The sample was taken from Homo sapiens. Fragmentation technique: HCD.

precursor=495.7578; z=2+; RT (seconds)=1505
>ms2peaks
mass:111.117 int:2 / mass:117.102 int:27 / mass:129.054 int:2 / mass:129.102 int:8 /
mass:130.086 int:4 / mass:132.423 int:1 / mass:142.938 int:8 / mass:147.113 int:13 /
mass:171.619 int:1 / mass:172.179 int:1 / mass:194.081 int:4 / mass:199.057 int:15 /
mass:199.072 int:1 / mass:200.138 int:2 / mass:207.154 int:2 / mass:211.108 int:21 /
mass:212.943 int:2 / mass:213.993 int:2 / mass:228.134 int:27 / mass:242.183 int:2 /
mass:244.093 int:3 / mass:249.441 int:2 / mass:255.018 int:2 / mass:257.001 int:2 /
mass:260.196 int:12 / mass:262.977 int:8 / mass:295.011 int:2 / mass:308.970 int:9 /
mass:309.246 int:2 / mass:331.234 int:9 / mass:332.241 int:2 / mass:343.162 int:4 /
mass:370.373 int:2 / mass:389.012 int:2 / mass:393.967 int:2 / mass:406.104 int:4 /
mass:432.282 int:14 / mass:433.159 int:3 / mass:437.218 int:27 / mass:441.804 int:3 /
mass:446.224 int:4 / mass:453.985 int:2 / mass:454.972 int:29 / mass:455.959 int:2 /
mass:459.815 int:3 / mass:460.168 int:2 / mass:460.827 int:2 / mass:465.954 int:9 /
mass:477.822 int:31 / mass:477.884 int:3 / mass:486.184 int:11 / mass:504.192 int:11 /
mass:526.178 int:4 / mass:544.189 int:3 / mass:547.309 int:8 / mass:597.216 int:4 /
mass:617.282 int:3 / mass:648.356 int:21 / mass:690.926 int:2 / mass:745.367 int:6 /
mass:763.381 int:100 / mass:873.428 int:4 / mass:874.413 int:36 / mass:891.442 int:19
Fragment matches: y7 = 763.381 | y8-NH3 = 874.413 | b2 = 228.134 | y8-H2O++ = 437.218 | b2-NH3 = 211.108 | y6 = 648.356 | y8 = 891.442 | y4 = 432.282 | y1 = 147.113 | y2 = 260.196 | y3 = 331.234 | y1-H2O = 129.102 | y5 = 547.309 | y7-H2O = 745.367 | y8-H2O = 873.428 | y8++ = 446.224 | y1-NH3 = 130.086 | b3 = 343.162 | int QD = 244.093 | int DTDT = 433.159 | int QDTD = 460.168 | a2 = 200.138
First choice: VQDTDTALK
How sure: 99%
Modified residues: none
Monoisotopic mass: 989.5029 Da
Precursor mass error: -1.9 ppm
Intensity explained: 60%
Backbone bonds with an ion: 8 of 8
Taxon: Homo sapiens
Neutral mass: 989.501 Da
Residues the ladder does not order: none